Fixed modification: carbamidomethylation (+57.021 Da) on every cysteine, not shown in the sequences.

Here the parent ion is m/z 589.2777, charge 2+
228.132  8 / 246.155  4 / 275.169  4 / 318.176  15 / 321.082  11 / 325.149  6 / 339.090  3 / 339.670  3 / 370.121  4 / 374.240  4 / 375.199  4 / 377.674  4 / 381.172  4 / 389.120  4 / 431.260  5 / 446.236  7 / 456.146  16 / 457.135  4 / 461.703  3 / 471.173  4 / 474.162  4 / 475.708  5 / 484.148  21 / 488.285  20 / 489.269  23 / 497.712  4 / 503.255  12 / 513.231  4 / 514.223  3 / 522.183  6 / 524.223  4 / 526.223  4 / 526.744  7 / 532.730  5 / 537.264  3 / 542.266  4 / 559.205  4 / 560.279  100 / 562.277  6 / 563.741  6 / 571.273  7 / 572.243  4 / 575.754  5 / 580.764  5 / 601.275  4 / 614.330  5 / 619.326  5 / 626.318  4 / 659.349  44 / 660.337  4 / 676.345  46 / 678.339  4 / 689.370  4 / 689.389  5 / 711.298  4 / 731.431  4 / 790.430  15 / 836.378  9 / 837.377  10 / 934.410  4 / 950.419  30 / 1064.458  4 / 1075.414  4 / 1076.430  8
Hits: {"LNNCGMGIGGGK": "99%"}
Modifications: only the fixed ones
Bond coverage: 8 of 11
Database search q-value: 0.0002
Source protein: Ran GTPase-activating protein 1 (RANGAP1, P46060)
Protein positions: 149-160
Organism: Homo sapiens
Observed mass: 1176.541 Da
Residues the ladder does not order: G9-K12
Labelled peaks: b(2) at 228.132; y(4) at 318.176; b(3)-17 at 325.149; internal NNC at 389.120; y(5) at 431.260; y(10)^2+ at 475.708; y(6) at 488.285; y(11)-17^2+ at 524.223; y(11)^2+ at 532.730; parent-17^2+ at 580.764; y(7) at 619.326; y(8) at 676.345; y(9) at 836.378; y(10) at 950.419; y(11) at 1064.458

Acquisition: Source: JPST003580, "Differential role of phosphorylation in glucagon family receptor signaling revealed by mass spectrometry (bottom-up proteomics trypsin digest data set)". Source organism: Homo sapiens. The sample: strain: FreeStyle 293-F; material: cells; treatment: biotinylated GCGR antagonist; dose: 1 µM; time: 10 min. Protein cleavage by trypsin.